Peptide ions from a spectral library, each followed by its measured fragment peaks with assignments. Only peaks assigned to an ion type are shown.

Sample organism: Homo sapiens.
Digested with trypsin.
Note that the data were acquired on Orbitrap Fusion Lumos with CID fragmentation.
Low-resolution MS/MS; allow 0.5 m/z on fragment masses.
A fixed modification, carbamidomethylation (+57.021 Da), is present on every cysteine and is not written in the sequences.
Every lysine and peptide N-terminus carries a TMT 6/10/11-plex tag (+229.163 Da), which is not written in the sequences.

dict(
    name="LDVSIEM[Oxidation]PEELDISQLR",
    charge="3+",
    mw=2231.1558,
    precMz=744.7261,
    m_z=[416.33, 503.34, 504.35, 557.41, 600.43, 616.42, 630.38, 644.56, 674.00, 695.03, 731.48, 757.55, 808.93, 844.58, 856.49, 865.48, 886.61, 909.22, 973.56, 1015.60, 1029.59, 1033.66, 1034.69, 1199.71],
    ab=[194, 499, 99, 111, 830, 173, 121, 177, 308, 256, 373, 348, 229, 239, 122, 310, 446, 234, 169, 135, 338, 999, 93, 408],
    ion=["y3", "y4", "y4 iso1", "b3", "y10^2+", "y5", "b9^2+", "b4", "y11^2+", "b10^2+", "y6", "b5", "b12^2+", "y7", "b13-H2O^2+", "b13^2+", "b6", "b14^2+", "y8", "b7-H2O", "b16^2+", "b7", "b7 iso1", "y10"]
)
Confidence: secure, 99%